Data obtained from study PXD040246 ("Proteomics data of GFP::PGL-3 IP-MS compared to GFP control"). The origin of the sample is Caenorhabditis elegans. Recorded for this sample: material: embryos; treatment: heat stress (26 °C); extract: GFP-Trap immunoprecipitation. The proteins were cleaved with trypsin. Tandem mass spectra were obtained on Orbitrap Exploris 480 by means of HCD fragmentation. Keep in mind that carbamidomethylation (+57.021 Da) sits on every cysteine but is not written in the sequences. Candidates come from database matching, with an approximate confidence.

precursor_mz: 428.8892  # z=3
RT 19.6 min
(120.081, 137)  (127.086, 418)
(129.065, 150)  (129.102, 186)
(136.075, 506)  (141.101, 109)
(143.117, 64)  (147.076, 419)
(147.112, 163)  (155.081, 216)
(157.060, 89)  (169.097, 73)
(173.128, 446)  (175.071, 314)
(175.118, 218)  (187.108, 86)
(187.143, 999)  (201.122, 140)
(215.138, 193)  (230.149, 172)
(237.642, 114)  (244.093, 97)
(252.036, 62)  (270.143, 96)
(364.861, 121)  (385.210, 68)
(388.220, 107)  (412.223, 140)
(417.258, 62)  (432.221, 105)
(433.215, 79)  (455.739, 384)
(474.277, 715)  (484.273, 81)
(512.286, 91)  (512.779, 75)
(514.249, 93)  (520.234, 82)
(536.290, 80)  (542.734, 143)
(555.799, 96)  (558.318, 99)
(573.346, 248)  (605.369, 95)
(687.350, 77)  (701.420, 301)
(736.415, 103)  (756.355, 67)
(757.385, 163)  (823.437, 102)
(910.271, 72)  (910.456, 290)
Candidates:
1) SSSLSSYVGGGKR [very strong, 99%]
Explained intensity: 38%
Cleavages seen: 9 of 12
Organism: Caenorhabditis elegans
Observed mass: 1283.646 Da
Order not shown by the fragments: G10-K12
Identified fragments:
m/z 136.075: imm Y
m/z 147.076: a2
m/z 157.060: b2-H2O
m/z 175.071: b2
m/z 175.118: y1
m/z 237.642: y5 2+
m/z 244.093: b3-H2O
m/z 412.223: y8 2+
m/z 417.258: y4
m/z 455.739: y9 2+
m/z 474.277: y5
m/z 512.286: y10 2+
m/z 555.799: y11 2+
m/z 573.346: y6
m/z 736.415: y7
m/z 823.437: y8